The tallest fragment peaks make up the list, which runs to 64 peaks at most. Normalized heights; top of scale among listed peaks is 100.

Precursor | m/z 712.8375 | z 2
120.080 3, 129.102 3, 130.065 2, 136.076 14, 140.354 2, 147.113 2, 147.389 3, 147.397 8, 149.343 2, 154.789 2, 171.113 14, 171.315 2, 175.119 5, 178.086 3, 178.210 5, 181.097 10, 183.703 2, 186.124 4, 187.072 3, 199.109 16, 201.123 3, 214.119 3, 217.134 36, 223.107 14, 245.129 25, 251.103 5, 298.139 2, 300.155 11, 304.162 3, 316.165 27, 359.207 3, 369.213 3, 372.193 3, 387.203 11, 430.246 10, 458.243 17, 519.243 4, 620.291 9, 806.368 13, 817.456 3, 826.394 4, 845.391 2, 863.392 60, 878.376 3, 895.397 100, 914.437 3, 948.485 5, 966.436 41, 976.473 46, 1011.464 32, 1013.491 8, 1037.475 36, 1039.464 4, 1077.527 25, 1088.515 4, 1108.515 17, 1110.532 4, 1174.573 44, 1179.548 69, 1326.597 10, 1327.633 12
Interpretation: YSPTIGWTEQDK
Probability: 99%
Calculated mass: 1423.6620 Da | Share of listed intensity explained: 31% | Cleavages seen: 8 of 11 | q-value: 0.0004 | Source protein: Translin-associated factor X-interacting protein 1-like (LOC113505361, A0A7E5WU74) | Protein positions: 269-280 | Neutral mass: 1423.660 Da
Peak identities:
| m/z | ion |
|---|---|
| 147.11 | y1+ |
| 519.24 | y4+ |
| 620.29 | y5+ |
| 806.37 | y6+ |
| 863.39 | y7+ |
| 976.47 | y8+ |
| 1077.53 | y9+ |
| 1174.57 | y10+ |
| 251.10 | b2+ |
| 129.10 | y1-H2O+ |
| 372.19 | y3-H2O+ |
| 845.39 | y7-H2O+ |
| 223.11 | a2+ |
| 369.21 | int(PTIG) |
| 458.24 | int(TIGW) |
| 136.08 | Imm-Y |

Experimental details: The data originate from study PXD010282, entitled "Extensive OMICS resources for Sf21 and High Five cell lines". The study covers Spodoptera frugiperda and Trichoplusia ni. Sample details: strain: High Five; material: cells; extract: tryptic peptides, high pH reversed-phase prefractionated; method: MaxQuant Andromeda peak list, HCD FTMS. Proteolysis was carried out with trypsin. These are deconvoluted peaks, so an ion of higher charge, the precursor included, can appear at its 1+ m/z.